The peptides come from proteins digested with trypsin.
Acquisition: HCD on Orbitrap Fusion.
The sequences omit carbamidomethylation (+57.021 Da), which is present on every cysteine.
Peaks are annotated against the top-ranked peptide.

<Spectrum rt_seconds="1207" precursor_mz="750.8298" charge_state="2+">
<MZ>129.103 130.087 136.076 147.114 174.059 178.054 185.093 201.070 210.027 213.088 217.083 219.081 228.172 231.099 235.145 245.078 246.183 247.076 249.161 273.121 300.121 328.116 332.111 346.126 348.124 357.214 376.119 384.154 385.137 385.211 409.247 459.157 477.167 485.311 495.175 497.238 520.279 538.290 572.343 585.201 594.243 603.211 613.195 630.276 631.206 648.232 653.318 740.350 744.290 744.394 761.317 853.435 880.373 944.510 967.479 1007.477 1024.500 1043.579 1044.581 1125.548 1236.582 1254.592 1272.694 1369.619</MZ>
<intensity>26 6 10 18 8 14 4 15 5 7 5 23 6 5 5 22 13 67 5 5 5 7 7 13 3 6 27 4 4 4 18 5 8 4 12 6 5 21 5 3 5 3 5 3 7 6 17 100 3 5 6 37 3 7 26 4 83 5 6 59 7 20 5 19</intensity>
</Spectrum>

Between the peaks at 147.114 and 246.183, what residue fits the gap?
The match is valine (V): gap 99.069, residue mass 99.068.

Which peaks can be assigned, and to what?
y1 147.11
y2 246.18
y3 409.25
y4 538.29
y5 653.32
y6 740.35
y7 853.44
y8 967.48
y9 1024.50
y10 1125.55
y11 1254.59
y12 1369.62
b2 247.08
b3 376.12
b4 477.17
b6 648.23
b7 761.32
y1-18 129.10
y1-17 130.09
y2-18 228.17
y4-18 520.28
y9-17 1007.48
y11-18 1236.58
b4-18 459.16
b6-17 631.21
b7-17 744.29
a2 219.08
a3 348.12
internal-ET-18 213.09
internal-DE-28 217.08
internal-ET 231.10
internal-DE 245.08
internal-TGN 273.12
internal-DET-18 328.12
internal-SDE 332.11
internal-DET 346.13
internal-SDEY 495.18
imm. Y 136.08

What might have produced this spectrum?
* MDETGNISDEYVK, 99%

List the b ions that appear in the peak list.
b2, b3, b4, b6 and b7.

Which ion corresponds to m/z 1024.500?
m/z 1024.500 is y9: the last 9 residues (GNISDEYVK), charge 1+.

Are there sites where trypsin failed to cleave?
Zero.